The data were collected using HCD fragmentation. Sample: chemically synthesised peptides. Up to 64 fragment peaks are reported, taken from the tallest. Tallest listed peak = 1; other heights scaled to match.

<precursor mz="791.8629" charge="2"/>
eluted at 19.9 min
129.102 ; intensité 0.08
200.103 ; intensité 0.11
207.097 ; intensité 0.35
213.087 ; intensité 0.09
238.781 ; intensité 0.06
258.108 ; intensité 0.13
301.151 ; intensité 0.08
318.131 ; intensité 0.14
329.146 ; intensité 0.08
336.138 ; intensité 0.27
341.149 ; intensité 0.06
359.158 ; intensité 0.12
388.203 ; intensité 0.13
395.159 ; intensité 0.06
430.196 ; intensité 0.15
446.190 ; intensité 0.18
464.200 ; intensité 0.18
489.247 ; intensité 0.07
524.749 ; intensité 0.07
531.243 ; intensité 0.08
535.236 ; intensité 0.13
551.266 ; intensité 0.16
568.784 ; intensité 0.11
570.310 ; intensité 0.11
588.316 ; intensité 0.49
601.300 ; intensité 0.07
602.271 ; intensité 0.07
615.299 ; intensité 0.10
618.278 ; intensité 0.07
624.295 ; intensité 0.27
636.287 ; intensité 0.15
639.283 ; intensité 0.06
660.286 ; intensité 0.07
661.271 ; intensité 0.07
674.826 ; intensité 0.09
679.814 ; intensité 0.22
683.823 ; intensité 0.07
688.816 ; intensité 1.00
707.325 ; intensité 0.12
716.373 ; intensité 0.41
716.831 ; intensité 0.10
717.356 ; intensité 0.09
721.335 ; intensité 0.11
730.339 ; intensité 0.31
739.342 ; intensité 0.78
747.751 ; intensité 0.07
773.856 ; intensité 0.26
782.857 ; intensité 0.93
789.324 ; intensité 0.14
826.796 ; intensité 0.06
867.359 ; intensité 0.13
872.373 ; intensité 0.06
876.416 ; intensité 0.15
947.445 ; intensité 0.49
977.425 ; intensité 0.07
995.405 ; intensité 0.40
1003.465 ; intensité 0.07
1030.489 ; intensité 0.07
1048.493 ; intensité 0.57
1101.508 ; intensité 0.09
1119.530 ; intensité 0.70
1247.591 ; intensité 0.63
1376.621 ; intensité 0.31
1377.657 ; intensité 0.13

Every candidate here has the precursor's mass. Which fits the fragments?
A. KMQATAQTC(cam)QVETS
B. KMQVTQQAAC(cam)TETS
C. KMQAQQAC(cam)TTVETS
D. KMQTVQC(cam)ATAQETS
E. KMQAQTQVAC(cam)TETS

KMQTVQC(cam)ATAQETS (D). Matched b and y ions: 8 for A, 12 for B, 8 for C, 22 for D and 8 for E.

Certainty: almost certain
Fragment matches: {"internal-AQ": 200.103, "y2": 207.097, "internal-QE": 258.108, "internal-TAQ": 301.151, "y3-H2O": 318.131, "internal-AQE": 329.146, "y3": 336.138, "internal-QET-H2O": 341.149, "internal-QET": 359.158, "b3": 388.203, "b7-NH3^2": 430.196, "y4-H2O": 446.190, "y4": 464.200, "b4": 489.247, "b9^2": 524.749, "y5": 535.236, "b10-H2O^2": 551.266, "b5-H2O": 570.310, "b5": 588.316, "b11-H2O^2": 615.299, "y6-H2O": 618.278, "b11^2": 624.295, "y6": 636.287, "b12-H2O^2": 679.814, "b12^2": 688.816, "y7": 707.325, "b6": 716.373, "b13-H2O^2": 730.339, "b13^2": 739.342, "parent-H2O^2": 782.857, "y8": 867.359, "b7": 876.416, "b8": 947.445, "y9": 995.405, "b9-H2O": 1030.489, "b9": 1048.493, "b10-H2O": 1101.508, "b10": 1119.530, "b11": 1247.591, "b12": 1376.621}